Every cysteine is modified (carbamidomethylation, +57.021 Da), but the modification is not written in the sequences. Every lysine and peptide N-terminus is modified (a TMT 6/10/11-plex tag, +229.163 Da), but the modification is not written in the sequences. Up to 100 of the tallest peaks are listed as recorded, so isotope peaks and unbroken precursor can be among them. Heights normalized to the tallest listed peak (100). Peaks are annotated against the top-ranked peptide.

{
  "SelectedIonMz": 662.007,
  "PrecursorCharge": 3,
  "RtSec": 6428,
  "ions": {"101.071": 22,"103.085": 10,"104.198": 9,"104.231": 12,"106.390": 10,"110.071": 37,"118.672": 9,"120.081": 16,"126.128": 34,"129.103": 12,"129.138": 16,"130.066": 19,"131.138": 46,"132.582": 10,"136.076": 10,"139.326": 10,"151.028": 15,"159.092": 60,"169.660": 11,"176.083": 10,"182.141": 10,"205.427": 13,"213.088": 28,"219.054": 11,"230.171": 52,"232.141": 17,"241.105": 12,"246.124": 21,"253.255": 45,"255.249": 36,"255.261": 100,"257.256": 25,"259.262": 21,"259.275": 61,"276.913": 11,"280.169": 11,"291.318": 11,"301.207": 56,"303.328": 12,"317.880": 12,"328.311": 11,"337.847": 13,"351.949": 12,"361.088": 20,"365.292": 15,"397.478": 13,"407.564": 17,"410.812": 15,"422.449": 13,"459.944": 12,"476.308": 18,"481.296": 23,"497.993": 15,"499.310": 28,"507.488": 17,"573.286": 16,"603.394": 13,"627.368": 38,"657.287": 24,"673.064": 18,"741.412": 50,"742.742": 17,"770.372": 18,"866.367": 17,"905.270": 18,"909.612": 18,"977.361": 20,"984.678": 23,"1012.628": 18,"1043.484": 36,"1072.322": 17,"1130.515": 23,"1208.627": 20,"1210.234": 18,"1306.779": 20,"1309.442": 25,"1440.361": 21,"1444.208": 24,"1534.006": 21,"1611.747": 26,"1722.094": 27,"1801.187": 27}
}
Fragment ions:
232.141	y2 +GR
657.287	y5 +QCH
770.372	y6 +L
1043.484	y8 +SW
1130.515	y9 +S
301.207	b1 +A
499.310	b3 +PT
627.368	b4 +Q
741.412	b5 +N
481.296	b3-H2O
101.071	immonium Q
110.071	immonium H
159.092	immonium W
230.171	whole tag
126.128	reporter
129.138	reporter
131.138	reporter
Candidate sequences:
  APTQNISSWLQCHGR (confidence 99%)
Elemental formula: C82[13C]4H135N26[15N]O25S; Theoretical neutral mass: 1982.9948 Da; Share of listed intensity explained: 32%; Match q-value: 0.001; From protein: phosphatidylinositol-3,4,5-trisphosphate 5-phosphatase (MGAL_10B061752, A0A8B6HDW2); Position in protein: 479-493

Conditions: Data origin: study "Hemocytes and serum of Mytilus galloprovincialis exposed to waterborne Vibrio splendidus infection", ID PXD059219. The analysed material came from Mytilus galloprovincialis. Proteolysis was carried out with trypsin. The data come from LTQ Orbitrap Elite.